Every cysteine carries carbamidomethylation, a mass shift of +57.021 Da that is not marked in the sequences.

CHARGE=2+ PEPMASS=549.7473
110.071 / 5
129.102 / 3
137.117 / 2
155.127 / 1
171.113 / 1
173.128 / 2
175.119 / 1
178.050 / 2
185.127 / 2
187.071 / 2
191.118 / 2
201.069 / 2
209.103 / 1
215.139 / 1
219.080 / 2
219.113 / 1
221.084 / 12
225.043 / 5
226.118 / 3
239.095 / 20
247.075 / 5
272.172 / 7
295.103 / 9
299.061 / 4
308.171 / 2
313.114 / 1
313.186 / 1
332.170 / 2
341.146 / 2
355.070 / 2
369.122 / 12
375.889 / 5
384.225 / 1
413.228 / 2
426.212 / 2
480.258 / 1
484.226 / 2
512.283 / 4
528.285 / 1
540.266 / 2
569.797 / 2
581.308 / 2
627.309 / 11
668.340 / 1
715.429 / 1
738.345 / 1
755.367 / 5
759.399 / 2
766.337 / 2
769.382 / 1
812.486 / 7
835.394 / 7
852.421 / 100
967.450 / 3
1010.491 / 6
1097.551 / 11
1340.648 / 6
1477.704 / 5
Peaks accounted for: 185.13 y1 +R[Label:13C(6)15N(4)] | 313.19 y2 +Q | 384.23 y3 +A | 512.28 y4 +Q | 627.31 y5 +D | 755.37 y6 +Q | 852.42 y7 +P | 967.45 y8 +D | 484.23 y8²⁺ | 247.08 b2 +MD | 738.35 y6-NH3 | 835.39 y7-NH3 | 219.08 a2 | 226.12 internal PQ | 341.15 internal DPQ
Best hit: MDPQDQAQR[Label:13C(6)15N(4)]
Reliability: 99%
Runners-up: none close
Modifications: a heavy SILAC label on R9
Formula: C36[13C]6H69N11[15N]4O17S
Calculated monoisotopic mass: 1097.4799 Da
Precursor mass error: +0.1 ppm
Matched intensity: 48%
Cleavages seen: 8 of 8
From protein: Engulfment and cell motility protein 1 (ELMO1, Q92556)
Residues: 313-321
Neutral mass: 1097.480 Da
Order not fixed by the main ion series: none

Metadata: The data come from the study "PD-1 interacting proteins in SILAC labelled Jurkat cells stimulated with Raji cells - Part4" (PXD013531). In terms of species, the sample is from Homo sapiens. Sample details: strain: Jurkat T cells with heavy-labelled Raji B cells; material: PD-1-OST affinity-purified complexes from cell lysate; extract: Strep-Tactin affinity purification. Enzyme: trypsin. Measured on Orbitrap Fusion Lumos. Fragments with a clear isotope pattern were recalculated as singly charged ions.